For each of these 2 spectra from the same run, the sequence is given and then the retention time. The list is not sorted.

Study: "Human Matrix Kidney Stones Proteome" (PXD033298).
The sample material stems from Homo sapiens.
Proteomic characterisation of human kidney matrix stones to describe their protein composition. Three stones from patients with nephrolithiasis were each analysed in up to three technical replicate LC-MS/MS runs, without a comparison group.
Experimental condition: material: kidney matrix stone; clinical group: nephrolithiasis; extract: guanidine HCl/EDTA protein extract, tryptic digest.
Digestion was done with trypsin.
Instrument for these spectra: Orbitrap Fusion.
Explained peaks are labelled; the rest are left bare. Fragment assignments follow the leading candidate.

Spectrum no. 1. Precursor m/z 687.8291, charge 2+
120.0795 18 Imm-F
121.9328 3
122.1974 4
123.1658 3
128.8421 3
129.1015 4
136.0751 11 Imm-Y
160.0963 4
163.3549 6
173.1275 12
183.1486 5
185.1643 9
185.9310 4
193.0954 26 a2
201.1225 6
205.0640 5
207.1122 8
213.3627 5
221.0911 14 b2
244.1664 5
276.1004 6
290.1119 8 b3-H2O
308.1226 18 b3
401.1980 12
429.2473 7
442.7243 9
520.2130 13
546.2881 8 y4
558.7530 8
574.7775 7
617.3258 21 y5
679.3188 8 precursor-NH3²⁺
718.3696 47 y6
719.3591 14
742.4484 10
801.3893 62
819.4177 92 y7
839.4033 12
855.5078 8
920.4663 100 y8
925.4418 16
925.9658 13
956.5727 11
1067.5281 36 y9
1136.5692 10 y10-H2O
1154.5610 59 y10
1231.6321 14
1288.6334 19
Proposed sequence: GYSFTTTAEREI (confidence 0.99)
Eluted at 57.3 min

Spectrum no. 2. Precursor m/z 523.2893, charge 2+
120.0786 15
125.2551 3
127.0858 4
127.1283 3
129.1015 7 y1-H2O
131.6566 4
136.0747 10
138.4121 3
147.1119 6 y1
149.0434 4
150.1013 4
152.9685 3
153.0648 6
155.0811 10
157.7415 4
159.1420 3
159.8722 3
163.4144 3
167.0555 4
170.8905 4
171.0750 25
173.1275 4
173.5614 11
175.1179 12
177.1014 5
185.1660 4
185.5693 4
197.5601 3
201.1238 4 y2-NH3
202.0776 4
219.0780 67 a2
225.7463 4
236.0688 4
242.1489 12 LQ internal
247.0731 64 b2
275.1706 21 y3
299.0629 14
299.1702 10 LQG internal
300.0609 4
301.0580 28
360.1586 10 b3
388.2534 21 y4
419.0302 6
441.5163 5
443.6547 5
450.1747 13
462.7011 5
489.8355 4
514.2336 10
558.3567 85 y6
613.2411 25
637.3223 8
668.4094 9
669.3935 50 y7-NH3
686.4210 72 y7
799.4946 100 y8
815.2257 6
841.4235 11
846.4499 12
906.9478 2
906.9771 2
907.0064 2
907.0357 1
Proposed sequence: DMLQGIIGAK (confidence 0.99)
Eluted at 68.3 min